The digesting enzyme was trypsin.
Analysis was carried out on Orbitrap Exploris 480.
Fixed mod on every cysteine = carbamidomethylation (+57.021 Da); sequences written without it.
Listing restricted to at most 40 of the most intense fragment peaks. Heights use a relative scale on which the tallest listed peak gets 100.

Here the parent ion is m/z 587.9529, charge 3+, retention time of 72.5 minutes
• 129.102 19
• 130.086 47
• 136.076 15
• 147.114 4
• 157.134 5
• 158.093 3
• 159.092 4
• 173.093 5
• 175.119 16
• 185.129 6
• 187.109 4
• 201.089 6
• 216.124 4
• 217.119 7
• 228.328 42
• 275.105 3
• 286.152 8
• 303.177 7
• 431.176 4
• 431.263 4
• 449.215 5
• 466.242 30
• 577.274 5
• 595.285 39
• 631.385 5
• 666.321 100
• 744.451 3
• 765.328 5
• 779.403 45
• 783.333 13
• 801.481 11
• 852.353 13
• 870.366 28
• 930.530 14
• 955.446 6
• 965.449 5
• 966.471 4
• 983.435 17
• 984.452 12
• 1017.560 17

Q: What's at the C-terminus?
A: Arginine, R.

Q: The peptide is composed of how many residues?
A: It has 15 residues.

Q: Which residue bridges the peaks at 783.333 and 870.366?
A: gap=87.033; residue=serine (S); residue mass=87.032

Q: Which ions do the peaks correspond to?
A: 136.076 = Imm-Y; 157.134 = internal-LA-CO; 158.093 = y1-NH3; 173.093 = internal-AE-CO; 175.119 = y1; 185.129 = internal-LA; 201.089 = internal-AE; 286.152 = y2-NH3; 303.177 = y2; 449.215 = y3-NH3; 466.242 = y3; 577.274 = y4-H2O; 595.285 = y4; 666.321 = y5; 765.328 = b7-H2O; 779.403 = y6; 783.333 = b7; 852.353 = b8-H2O; 870.366 = b8; 955.446 = a9; 965.449 = b9-H2O; 983.435 = b9

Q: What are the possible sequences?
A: KFGYDGDSLLAEYQR [very strong, 99%]

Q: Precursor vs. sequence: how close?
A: Calculation gives m/z 587.9529, hence an error of -0.1 ppm.

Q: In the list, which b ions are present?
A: b7, b8 and b9.

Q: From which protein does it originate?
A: Cytolysin RtxA (rtxA, A1YKW7), residues 340 to 354 (shared; other genes: 1).